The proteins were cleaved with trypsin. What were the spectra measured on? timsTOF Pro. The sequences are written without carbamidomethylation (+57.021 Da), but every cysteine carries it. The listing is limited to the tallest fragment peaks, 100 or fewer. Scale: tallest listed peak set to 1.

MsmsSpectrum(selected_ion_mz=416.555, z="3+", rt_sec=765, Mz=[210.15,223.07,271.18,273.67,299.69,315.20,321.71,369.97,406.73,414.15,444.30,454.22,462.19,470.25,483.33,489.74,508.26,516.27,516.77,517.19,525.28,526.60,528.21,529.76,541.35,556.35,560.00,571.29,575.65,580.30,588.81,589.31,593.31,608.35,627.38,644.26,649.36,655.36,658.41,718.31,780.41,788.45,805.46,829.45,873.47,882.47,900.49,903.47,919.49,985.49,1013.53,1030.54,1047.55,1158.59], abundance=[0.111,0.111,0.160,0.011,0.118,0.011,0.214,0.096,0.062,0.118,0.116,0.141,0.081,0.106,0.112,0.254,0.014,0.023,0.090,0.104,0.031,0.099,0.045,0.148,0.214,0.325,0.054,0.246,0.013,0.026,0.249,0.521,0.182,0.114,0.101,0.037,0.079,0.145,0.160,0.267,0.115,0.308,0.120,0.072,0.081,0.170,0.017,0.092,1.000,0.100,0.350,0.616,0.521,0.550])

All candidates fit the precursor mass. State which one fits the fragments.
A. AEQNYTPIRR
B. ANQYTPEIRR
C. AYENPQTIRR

Selected: A, AEQNYTPIRR. The number of matched b and y ions is 8 for A, 2 for B and 3 for C.

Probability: 0.99
Assignments:
271.18 y4(2+)
321.71 y5(2+)
444.30 y3
541.35 y4
580.30 y9-NH3(2+)
588.81 y9(2+)
788.45 y6-NH3
805.46 y6
919.49 y7
1030.54 y8-NH3
1047.55 y8
1158.59 y9-H2O